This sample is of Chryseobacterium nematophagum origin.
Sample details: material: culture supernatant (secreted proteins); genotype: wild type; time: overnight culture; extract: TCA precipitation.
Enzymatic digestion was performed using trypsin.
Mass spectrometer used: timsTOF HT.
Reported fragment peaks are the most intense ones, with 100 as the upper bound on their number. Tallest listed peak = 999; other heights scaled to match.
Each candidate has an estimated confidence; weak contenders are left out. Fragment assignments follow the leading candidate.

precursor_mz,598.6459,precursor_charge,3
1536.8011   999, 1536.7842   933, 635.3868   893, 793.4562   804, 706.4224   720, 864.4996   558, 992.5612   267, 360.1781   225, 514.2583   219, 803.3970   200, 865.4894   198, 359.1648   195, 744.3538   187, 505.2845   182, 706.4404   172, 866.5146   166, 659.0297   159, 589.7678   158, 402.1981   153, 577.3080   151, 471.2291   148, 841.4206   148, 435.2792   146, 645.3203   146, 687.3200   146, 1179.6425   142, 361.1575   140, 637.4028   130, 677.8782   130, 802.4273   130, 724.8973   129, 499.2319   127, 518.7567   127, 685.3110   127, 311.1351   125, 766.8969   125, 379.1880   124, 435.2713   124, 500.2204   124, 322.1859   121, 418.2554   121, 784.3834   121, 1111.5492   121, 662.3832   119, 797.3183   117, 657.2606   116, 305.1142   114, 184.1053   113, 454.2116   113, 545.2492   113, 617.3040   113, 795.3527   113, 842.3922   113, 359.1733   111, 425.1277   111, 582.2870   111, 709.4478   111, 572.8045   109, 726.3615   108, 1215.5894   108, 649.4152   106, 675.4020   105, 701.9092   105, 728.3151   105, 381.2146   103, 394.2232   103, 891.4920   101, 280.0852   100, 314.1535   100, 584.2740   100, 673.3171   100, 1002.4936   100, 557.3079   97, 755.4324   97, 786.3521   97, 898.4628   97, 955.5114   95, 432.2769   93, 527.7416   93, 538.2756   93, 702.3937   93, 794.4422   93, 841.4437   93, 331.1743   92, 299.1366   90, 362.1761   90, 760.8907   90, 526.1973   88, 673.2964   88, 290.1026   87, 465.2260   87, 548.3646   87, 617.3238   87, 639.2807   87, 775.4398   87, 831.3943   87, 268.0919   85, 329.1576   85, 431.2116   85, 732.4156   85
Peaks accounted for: y(2) +FR 322.1859, y(3) +L 435.2713, y(4) +L 548.3646, y(5) +S 635.3868, y(6) +A 706.4224, y(7) +S 793.4562, y(8) +A 864.4996, y(9) +Q 992.5612, y(13) 1536.8011, y(7)-H2O 775.4398, b(7)-H2O 784.3834, internal PNF 359.1733, internal PNFW 545.2492
Suggested sequence: SAVPNFWQASASLLFR, probability 0.99
Mods: none; Elemental formula: C84H124N22O22; Precursor error: -5.7 ppm; Intensity explained: 31%; Order not shown by the fragments: S1-V3, P4-W7, F15-R16